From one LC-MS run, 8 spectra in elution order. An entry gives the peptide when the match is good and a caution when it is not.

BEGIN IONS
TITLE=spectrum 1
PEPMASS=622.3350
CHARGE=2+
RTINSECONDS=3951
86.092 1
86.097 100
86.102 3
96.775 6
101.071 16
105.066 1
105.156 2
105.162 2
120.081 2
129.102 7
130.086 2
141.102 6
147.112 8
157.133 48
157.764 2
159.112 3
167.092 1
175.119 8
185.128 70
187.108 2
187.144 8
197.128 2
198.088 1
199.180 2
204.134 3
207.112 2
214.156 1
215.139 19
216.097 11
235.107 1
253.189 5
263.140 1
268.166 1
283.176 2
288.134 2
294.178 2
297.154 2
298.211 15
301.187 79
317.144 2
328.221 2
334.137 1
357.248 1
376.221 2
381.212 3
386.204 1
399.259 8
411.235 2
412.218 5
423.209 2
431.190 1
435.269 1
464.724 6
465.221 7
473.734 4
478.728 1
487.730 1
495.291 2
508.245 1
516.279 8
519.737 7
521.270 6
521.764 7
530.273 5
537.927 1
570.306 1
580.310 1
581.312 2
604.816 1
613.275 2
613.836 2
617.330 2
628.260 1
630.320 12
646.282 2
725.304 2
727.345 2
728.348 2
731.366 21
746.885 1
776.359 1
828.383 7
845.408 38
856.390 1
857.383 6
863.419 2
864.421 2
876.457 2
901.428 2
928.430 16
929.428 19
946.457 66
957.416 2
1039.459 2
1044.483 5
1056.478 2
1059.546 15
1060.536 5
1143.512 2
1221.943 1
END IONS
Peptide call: no reliable match

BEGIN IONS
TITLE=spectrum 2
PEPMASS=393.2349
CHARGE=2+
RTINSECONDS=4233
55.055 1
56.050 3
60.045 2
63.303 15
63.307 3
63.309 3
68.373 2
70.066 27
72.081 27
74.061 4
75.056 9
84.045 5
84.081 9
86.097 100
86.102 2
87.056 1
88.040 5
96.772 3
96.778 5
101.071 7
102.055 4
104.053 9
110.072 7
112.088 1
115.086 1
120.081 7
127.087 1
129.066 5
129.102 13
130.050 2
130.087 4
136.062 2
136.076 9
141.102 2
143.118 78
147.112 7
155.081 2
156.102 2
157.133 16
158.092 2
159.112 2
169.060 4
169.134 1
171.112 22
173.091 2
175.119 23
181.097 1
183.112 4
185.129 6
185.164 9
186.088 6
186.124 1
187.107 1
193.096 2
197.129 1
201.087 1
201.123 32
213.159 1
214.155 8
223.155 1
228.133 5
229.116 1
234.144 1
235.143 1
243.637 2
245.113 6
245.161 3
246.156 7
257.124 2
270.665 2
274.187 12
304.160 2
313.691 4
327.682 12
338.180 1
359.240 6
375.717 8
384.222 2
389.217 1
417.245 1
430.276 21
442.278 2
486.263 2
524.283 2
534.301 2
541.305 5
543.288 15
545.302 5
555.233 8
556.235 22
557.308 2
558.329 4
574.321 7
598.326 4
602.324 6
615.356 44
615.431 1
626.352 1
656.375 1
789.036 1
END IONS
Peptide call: GIGQAIAR
Confidence: 90%
Share of listed intensity explained: 48%; Residues whose order the peaks leave open: G1-I2
Peak labels:
175.119 y1
246.156 y2
359.240 y3
430.276 y4
558.329 y5
615.356 y6
171.112 b2
228.133 b3
158.092 y1-NH3
541.305 y5-NH3
598.326 y6-NH3
338.180 b4-H2O
143.118 a2
157.133 AI-CO internal
185.129 AI internal
186.088 GQ internal
257.124 GQA internal
384.222 QAIA internal
84.045 Imm-Q-NH3
86.097 Imm-L/I
101.071 Imm-Q
112.088 Imm-R-NH3

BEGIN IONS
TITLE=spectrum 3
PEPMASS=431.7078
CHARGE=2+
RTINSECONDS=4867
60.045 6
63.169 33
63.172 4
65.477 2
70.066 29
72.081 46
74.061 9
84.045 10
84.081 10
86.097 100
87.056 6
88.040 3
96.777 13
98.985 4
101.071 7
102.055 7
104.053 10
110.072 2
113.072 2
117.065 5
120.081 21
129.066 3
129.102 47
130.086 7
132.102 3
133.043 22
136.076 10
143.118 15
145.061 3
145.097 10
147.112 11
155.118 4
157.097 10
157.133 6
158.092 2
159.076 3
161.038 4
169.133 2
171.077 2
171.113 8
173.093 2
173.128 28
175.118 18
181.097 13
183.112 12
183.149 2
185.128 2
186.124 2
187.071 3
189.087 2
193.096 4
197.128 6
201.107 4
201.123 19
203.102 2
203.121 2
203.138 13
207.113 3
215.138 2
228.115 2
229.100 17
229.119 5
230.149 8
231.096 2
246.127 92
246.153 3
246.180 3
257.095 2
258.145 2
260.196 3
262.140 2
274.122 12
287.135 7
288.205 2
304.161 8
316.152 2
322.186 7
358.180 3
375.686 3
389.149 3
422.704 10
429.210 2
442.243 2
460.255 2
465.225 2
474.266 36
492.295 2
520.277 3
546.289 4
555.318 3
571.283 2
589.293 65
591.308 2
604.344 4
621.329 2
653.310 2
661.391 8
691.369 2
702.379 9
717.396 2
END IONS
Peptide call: unknown

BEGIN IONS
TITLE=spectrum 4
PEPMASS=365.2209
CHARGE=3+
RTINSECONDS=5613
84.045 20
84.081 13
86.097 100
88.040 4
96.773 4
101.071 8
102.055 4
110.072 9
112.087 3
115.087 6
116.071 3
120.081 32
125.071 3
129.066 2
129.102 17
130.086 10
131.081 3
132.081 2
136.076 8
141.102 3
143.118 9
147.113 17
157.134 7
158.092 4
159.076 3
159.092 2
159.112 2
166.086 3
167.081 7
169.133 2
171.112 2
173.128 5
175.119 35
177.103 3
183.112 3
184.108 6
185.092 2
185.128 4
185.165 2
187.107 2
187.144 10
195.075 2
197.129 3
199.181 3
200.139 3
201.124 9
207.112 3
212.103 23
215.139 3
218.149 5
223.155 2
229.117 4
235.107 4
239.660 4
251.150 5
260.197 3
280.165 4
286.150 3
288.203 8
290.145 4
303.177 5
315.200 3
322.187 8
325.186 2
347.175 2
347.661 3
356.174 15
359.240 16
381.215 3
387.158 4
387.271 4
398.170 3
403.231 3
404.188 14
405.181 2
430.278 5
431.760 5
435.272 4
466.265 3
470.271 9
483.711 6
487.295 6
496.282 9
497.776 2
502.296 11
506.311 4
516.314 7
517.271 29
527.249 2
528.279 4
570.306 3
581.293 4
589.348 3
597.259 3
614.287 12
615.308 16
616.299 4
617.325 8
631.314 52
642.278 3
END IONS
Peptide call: ALHLATQAIR
Confidence: 98%
Share of listed intensity explained: 32%; Residues whose order the peaks leave open: A1-L2
Peak labels:
175.119 y1
288.203 y2
359.240 y3
487.295 y4
185.128 b2
322.187 b3
435.272 b4
506.311 b5
158.092 y1-NH3
470.271 y4-NH3
589.348 b6-H2O
157.134 a2
84.045 Imm-Q-NH3
86.097 Imm-L/I
101.071 Imm-Q
110.072 Imm-H
112.087 Imm-R-NH3

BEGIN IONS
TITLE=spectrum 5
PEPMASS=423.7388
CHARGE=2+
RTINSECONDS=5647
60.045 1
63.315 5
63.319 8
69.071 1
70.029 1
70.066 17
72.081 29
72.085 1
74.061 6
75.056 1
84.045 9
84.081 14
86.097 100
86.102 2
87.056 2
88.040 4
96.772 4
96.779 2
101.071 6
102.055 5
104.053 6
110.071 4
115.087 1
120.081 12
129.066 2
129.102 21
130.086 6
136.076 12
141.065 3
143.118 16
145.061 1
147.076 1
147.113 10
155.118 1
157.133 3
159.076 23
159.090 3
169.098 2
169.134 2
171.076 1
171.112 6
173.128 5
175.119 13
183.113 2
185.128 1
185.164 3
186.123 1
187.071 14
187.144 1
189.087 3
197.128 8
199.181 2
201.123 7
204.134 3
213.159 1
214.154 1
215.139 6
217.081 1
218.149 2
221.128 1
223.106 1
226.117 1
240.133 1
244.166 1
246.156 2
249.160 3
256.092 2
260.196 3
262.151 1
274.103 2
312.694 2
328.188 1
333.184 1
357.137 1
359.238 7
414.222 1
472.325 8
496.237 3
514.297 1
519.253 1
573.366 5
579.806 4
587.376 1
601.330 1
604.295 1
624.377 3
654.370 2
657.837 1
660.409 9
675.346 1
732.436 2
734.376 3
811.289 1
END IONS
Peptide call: DASTLLAR
Confidence: 85%
Share of listed intensity explained: 39%; Residues whose order the peaks leave open: D1-A2
Peak labels:
175.119 y1
246.156 y2
359.238 y3
472.325 y4
573.366 y5
660.409 y6
187.071 b2
274.103 b3
601.330 b6
256.092 b3-H2O
357.137 b4-H2O
88.040 a1
159.076 a2
60.045 Imm-S
74.061 Imm-T
86.097 Imm-L/I

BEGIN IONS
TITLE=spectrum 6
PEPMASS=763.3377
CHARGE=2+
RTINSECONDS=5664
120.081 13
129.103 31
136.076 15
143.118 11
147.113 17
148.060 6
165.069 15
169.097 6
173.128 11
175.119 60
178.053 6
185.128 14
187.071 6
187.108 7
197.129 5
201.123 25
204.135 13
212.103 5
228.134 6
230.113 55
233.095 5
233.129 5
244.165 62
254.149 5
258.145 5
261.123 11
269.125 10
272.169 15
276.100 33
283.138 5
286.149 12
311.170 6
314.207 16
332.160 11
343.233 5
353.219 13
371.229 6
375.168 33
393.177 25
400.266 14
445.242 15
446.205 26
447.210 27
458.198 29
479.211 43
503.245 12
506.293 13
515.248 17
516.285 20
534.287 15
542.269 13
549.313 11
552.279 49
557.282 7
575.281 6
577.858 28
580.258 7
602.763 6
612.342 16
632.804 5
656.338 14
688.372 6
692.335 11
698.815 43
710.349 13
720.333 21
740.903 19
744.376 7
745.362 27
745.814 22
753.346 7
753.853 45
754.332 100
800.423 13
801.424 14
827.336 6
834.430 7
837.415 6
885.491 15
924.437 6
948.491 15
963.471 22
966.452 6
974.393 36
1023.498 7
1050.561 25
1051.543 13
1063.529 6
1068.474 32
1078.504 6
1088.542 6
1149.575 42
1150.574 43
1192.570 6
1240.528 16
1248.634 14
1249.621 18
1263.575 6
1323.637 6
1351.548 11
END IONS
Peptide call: ERGDAAVC(cam)DFTER
Confidence: 60%
Peak labels:
175.119 y1
552.279 y4
827.336 y6
1068.474 y9
1240.528 y11
698.815 y12++
286.149 b2
458.198 b4
974.393 b9
1351.548 b12
269.125 b2-NH3
602.763 b11-H2O++
754.332 parent-H2O++
120.081 Imm-F

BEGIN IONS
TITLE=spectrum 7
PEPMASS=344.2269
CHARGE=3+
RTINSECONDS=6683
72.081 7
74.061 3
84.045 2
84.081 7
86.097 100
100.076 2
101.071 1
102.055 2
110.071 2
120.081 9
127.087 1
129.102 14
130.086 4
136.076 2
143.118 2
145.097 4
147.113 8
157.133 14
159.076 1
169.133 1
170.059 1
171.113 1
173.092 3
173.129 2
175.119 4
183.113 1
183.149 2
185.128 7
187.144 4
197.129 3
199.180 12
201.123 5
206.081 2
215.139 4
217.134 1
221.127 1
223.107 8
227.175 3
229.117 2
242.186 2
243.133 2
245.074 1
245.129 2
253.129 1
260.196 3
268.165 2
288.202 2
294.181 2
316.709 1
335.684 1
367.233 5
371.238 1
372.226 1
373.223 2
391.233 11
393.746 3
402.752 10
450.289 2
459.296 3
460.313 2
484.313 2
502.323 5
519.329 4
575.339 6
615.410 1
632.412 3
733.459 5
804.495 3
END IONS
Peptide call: none found

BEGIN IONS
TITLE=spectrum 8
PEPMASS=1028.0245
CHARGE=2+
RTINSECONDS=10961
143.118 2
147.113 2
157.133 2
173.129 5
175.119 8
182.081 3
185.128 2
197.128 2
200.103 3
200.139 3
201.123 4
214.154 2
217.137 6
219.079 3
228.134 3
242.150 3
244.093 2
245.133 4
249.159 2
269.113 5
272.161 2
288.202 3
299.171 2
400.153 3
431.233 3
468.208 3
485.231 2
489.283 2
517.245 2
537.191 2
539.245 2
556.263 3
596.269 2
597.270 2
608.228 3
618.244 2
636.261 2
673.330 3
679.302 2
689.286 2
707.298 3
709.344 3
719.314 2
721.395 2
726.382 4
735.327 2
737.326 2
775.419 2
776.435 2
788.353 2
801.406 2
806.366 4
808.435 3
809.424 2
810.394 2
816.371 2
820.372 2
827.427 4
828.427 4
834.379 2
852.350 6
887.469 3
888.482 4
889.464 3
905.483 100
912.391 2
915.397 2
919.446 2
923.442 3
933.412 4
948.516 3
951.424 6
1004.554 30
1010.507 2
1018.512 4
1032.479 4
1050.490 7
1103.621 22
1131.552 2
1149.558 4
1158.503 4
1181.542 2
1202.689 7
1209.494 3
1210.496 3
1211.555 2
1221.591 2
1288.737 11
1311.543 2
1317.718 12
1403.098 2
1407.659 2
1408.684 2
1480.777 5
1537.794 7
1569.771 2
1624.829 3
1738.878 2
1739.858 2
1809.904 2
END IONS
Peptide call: no confident match

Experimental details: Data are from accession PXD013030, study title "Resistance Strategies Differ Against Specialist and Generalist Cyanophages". The sample: organism: Synechococcus; treatment: cyanophage infection. The digestion used trypsin. MS2 spectra: HCD, acquired on Q Exactive.